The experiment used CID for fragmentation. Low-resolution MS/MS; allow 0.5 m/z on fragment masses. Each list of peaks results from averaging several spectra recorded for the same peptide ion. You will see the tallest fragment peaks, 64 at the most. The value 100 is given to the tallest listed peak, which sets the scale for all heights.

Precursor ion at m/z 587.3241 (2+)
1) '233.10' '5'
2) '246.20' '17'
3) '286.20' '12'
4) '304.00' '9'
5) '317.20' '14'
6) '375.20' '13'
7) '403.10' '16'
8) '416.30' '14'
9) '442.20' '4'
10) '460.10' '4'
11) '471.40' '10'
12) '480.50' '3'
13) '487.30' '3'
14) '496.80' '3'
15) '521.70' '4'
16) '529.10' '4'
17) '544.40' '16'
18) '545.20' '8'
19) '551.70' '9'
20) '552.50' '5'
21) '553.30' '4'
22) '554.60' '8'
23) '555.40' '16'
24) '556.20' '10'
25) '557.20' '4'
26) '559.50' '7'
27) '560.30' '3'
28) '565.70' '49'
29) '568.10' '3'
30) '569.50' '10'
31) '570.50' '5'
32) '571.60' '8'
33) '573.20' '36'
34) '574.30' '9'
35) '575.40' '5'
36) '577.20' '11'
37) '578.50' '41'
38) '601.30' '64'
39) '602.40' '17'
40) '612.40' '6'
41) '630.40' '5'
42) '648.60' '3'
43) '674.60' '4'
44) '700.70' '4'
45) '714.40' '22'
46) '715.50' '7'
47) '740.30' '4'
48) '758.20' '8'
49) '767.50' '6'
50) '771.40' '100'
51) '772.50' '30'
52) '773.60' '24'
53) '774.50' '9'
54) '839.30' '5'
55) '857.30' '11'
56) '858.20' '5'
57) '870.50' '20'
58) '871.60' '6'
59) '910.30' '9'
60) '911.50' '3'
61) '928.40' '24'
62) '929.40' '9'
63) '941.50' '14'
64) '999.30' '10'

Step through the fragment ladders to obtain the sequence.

The precursor m/z of 587.3241 at charge 2+ translates to a neutral mass of 1172.634 Da.

y ladder from the C-terminus, baseline water + proton = 19.018:
y2 246.20: +227.18 = perhaps A + R, or K/Q + V, or L/I + N (order unknown)
y3 317.20: +71.00 = A
y4 416.30: +99.10 = V
y5 544.40: +128.10 = K/Q
y6 601.30: +56.90 = G
y7 714.40: +113.10 = L/I
y8 771.40: +57.00 = G
y9 870.50: +99.10 = V
y10 941.50: +71.00 = A
Between the last y ion and the whole peptide (MH+): 232.14 = perhaps C + E, or M + T (order unknown)

The b-ion series, read from the N-terminus, with a start of 1.007 (one proton):
b2 233.10: +232.09 = perhaps C + E, or M + T (order unknown)
b3 304.00: +70.90 = A
b4 403.10: +99.10 = V
b5 460.10: +57.00 = G
b6 573.20: +113.10 = L/I
b7 630.40: +57.20 = G
b8 758.20: +127.80 = K/Q
b9 857.30: +99.10 = V
b10 928.40: +71.10 = A
b11 999.30: +70.90 = A
What is left from the last b ion to MH+ less water: 156.33 = R

Sequence with mass gaps: [232.09]AVGLG(K/Q)VAAR. L stands for leucine or isoleucine, which have the same mass.

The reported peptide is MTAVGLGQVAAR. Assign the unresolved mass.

- MT: calculated 232.088, observed 232.09
Total: 1172.634 Da calculated, 1172.634 Da from the precursor.

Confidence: firm
Peak annotations:
ion	m/z
b2	233.10
y2	246.20
b3-H2O	286.20
b3	304.00
y3	317.20
a4	375.20
b4	403.10
y4	416.30
b5-H2O	442.20
b5	460.10
y10^2	471.40
y5	544.40
b6-H2O	555.40
b6	573.20
b6 M+1	574.30
precursor-H2O^2	578.50
y6	601.30
y6 M+1	602.40
b7-H2O	612.40
b7	630.40
y7	714.40
y7 M+1	715.50
b8-H2O	740.30
b8	758.20
y8	771.40
y8 M+1	772.50
b9-H2O	839.30
b9	857.30
b9 M+1	858.20
y9	870.50
y9 M+1	871.60
b10-H2O	910.30
b10	928.40
b10 M+1	929.40
y10	941.50
b11	999.30